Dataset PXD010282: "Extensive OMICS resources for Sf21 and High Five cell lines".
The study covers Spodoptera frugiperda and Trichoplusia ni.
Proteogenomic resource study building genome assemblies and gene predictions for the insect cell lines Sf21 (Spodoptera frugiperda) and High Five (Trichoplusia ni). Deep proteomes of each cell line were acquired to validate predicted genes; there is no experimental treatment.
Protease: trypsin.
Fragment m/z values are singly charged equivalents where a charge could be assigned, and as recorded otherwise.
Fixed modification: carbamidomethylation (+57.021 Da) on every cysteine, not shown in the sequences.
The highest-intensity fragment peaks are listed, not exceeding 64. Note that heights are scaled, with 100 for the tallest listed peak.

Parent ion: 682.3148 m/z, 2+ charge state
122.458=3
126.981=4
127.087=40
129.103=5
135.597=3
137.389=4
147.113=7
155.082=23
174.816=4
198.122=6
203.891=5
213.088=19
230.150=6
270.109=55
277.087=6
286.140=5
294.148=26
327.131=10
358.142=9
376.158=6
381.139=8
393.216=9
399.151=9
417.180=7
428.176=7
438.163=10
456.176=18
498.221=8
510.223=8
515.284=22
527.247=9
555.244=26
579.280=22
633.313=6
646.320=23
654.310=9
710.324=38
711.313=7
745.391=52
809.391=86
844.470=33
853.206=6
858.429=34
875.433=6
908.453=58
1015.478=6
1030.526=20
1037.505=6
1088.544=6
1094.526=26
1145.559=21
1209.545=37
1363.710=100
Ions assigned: y1 at 147.113, y2 at 294.148, y3 at 393.216, y5 at 579.280, y6 at 710.324, y7 at 809.391, y8 at 908.453, y9 at 1037.505, y10 at 1094.526, y11 at 1209.545, b2 at 155.082, b3 at 270.109, b4 at 327.131, b5 at 456.176, b6 at 555.244, b7 at 654.310, y1-H2O at 129.103, y2-CH4SO at 230.150, y5-CH4SO at 515.284, y6-CH4SO at 646.320, y7-CH4SO at 745.391, y10-CH4SO at 1030.526, y11-CH4SO at 1145.559, b5-H2O at 438.163, a2 at 127.087, a5 at 428.176, a6 at 527.247, internal PN[Deamidated] at 213.088, internal GEV at 286.140, internal PN[Deamidated]GE at 399.151, internal VMGE at 417.180, internal PN[Deamidated]GEV at 498.221
Proposed peptides:
  GPN[Deamidated]GEVVMGEVM[Oxidation]K [0.99]
Mods: deamidation on N3 and oxidation on M12; Elemental formula: C56H94N14O21S2; Share of listed intensity explained: 73%; Cleavages seen: 10 of 12; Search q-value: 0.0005; Order not shown by the fragments: G1-P2, G9-E10